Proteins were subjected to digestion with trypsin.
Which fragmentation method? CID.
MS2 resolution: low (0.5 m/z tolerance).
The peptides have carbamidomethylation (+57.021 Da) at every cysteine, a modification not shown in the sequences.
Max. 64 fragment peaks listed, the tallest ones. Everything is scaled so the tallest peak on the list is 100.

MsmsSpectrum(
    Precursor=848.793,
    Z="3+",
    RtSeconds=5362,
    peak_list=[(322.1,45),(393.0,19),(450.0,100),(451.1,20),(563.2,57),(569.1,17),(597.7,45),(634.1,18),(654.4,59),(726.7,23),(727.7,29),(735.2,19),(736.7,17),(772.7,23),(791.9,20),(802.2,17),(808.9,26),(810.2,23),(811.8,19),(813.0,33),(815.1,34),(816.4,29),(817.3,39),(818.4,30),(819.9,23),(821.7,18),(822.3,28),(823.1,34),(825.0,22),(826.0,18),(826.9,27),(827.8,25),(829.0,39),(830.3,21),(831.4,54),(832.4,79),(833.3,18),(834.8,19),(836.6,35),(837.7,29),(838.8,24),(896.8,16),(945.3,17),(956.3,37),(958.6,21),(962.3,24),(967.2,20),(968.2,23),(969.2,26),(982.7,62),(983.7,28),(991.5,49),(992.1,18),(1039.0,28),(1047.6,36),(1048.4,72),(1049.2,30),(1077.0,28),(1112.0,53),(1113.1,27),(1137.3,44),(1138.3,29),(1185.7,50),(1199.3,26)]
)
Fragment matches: 450.0 (y4), 1048.4 (b21++), 654.4 (b14++), 563.2 (y5), 1112.0 (b23++), 1185.7 (b24++), 991.5 (b20++), 597.7 (b13++), 322.1 (y2), 1137.3 (b12), 956.3 (b19++), 1138.3 (b12 13C), 727.7 (b15++), 1039.0 (b21-H2O++), 962.3 (y9), 967.2 (b10), 451.1 (y4 13C), 791.9 (b16++), 393.0 (y3), 735.2 (y7), 634.1 (y6), 945.3 (y9-NH3), 569.1 (b12++)
Likeliest peptide: PASQTPSQAVAVGIFQINTAIGAFR
Confidence: good, 90%
Lower-ranked matches: none
Mods: none | Chemical formula: C114H182N32O34 | Calculated mass: 2543.3496 Da | Share of listed intensity explained: 43% | Bond coverage: 13 of 24 | Measured neutral mass: 2543.357 Da